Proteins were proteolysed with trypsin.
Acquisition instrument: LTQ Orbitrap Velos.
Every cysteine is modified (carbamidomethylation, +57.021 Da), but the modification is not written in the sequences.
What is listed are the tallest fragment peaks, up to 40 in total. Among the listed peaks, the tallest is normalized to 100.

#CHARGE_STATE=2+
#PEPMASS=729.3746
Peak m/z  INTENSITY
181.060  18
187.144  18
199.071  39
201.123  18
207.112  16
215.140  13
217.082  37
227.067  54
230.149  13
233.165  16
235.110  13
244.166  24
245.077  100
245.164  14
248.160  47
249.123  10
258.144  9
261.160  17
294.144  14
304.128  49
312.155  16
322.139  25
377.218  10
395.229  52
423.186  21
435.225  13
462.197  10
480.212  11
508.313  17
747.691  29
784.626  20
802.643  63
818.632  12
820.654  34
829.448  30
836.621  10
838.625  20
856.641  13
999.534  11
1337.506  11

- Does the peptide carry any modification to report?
  No.

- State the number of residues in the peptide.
  13 residues in total.

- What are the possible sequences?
  EDITGISSFIFTK
Confidence in the match: 99%

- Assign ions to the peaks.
  217.082: a2
227.067: b2-H2O
230.149: y2-H2O
245.077: b2
248.160: y2
258.144: int. GIS
304.128: int. SSF-H2O
322.139: int. SSF
377.218: y3-H2O
395.229: y3
435.225: int. ISSF
508.313: y4
829.448: y7

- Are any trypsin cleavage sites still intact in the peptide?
  No missed sites.

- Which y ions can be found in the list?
  y2, y3, y4 and y7.

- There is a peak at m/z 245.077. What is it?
  The peak at m/z 245.077 is assigned to b2, which represents the first 2 residues (ED), charge 1+.